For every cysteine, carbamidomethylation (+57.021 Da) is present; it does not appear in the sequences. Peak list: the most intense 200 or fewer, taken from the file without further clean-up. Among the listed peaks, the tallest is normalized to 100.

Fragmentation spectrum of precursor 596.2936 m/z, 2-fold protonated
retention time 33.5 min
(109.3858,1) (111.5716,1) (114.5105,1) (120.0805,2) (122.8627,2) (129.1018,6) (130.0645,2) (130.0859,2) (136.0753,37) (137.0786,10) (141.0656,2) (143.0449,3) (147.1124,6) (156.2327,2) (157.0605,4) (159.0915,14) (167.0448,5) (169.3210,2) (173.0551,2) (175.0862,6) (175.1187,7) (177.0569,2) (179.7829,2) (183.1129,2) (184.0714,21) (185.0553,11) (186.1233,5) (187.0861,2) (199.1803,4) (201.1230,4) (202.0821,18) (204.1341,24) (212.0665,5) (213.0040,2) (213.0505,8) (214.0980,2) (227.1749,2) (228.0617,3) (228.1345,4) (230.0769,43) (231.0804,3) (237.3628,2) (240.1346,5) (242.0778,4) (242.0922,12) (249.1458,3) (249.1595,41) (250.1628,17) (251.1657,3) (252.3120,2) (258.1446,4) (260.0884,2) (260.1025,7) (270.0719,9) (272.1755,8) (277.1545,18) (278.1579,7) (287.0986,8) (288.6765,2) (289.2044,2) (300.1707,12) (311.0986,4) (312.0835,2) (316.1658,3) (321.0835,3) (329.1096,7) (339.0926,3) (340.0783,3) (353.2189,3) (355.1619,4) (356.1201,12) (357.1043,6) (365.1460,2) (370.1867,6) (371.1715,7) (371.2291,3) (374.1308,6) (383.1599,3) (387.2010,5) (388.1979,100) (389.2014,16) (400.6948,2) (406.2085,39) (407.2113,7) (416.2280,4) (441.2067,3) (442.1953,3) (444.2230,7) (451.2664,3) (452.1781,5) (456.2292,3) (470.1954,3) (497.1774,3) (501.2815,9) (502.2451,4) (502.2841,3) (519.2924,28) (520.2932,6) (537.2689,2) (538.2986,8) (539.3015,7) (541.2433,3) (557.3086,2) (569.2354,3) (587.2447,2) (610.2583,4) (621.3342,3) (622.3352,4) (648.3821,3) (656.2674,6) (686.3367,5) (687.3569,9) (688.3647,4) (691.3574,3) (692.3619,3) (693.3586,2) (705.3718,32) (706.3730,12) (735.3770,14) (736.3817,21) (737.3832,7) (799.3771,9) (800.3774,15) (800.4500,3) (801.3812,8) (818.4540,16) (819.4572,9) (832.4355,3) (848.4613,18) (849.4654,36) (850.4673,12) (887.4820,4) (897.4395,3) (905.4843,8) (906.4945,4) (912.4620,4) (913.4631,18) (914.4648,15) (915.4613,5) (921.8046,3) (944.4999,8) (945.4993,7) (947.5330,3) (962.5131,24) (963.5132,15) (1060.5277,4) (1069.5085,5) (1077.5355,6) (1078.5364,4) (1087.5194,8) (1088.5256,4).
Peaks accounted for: 388.1979 = y3-H2O | 230.0769 = b2 | 406.2085 = y3 | 705.3718 = y5 | 519.2924 = y4 | 962.5131 = y8 | 204.1341 = y2 | 202.0821 = a2 | 818.4540 = y6 | 389.2014 = y3-H2O isotope | 963.5132 = y8 isotope | 159.0915 = imm. W | 356.1201 = b4-H2O | 706.3730 = y5 isotope | 501.2815 = y4-H2O | 270.0719 = b3-NH3 | 819.4572 = y6 isotope | 287.0986 = b3 | 944.4999 = y8-H2O | 213.0505 = b2-NH3 | 905.4843 = y7 | 407.2113 = y3 isotope | 444.2230 = internal GSLW | 945.4993 = y8-H2O isotope | 129.1018 = y1-H2O | 520.2932 = y4 isotope | 656.2674 = b6-NH3 | 374.1308 = b4 | 1077.5355 = y9 | 357.1043 = b4-NH3 | 147.1124 = y1 | 186.1233 = y2-H2O | 240.1346 = internal GSL-H2O | 212.0665 = b2-H2O | 387.2010 = internal SLW | 906.4945 = y7 isotope | 258.1446 = internal GSL | 502.2451 = internal WIW[Oxidation] | 242.0778 = internal DGS-H2O | 1078.5364 = y9 isotope | 887.4820 = y7-H2O | 502.2841 = y4-H2O isotope | 231.0804 = b2 isotope | 260.0884 = internal DGS | 130.0859 = y1-NH3
Top candidate: NDGSLWIW[Oxidation]GK (good, 90%)
PTMs: oxidation on W8
Formula: C55H78N14O16
Precursor mass error: +0.5 ppm
Backbone bonds with an ion: 9 of 9
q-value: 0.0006
Residues the ladder does not order: none

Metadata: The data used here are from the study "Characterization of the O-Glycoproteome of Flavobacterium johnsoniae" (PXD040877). Source species: Flavobacterium johnsoniae UW101. Proteins were proteolysed with trypsin. Source instrument: Orbitrap Fusion Lumos.